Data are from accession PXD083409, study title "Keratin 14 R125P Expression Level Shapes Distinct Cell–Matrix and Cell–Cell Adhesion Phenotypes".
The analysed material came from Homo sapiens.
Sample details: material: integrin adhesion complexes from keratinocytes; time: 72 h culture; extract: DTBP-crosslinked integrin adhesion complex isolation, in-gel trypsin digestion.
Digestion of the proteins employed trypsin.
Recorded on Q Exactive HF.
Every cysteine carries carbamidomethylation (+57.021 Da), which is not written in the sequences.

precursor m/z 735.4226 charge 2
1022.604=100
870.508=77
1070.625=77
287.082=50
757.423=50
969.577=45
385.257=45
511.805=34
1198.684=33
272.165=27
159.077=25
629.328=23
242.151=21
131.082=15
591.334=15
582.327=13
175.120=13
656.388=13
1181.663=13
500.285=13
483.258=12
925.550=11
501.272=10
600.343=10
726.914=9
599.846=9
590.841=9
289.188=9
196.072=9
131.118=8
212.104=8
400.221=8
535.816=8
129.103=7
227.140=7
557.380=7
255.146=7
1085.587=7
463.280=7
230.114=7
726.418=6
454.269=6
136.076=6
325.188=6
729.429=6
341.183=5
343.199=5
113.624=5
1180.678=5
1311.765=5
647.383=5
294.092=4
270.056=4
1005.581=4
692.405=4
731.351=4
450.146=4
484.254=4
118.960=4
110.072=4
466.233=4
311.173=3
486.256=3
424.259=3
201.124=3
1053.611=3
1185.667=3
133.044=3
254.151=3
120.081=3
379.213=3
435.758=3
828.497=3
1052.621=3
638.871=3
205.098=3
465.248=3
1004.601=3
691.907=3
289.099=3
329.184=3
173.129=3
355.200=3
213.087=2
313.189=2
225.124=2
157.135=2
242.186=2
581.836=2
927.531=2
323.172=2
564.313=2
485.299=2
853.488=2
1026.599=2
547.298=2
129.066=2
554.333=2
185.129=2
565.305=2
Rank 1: SALQTVIKEDLPR, 0.99
Formula: C64H112N18O21 | Theoretical neutral mass: 1468.8249 Da | Precursor error: +3.9 ppm | Bond coverage: 11 of 12 | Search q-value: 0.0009 | Source protein: Laminin subunit alpha-3 (LAMA3, Q16787) | Position in protein: 2202-2214 | Measured neutral mass: 1468.831 Da | Peptide ends: one end was not made by the enzyme
Interpreted peaks: 131.082 [a2+] | 157.135 [int AL-CO] | 159.077 [b2+] | 173.129 [int TV-CO] | 175.120 [y1+] | 185.129 [int AL] | 201.124 [int TV] | 212.104 [int QT-H2O] | 230.114 [int QT] | 242.151 [int LQ] | 242.186 [int IK] | 254.151 [b3-H2O+] | 255.146 [y2-NH3+] | 311.173 [int QTV-H2O] | 313.189 [int ALQ] | 325.188 [int LQT-H2O] | 329.184 [int QTV] | 343.199 [int LQT] | 379.213 [y6++] | 385.257 [y3+] | 400.221 [b4+] | 435.758 [y7++] | 483.258 [b5-H2O+] | 486.256 [int IKED] | 500.285 [y4+] | 501.272 [b5+] | 535.816 [y9++] | 582.327 [b6-H2O+] | 590.841 [b11-H2O++] | 599.846 [b11++] | 600.343 [b6+] | 629.328 [y5+] | 647.383 [y11-H2O++] | 656.388 [y11++] | 691.907 [y12++] | 692.405 [y12++ iso1] | 726.418 [prec-H2O++] | 726.914 [prec-NH3++] | 757.423 [y6+] | 853.488 [y7-NH3+] | 870.508 [y7+] | 969.577 [y8+] | 1052.621 [y9-H2O+] | 1070.625 [y9+] | 1085.587 [b10+] | 1311.765 [y11+]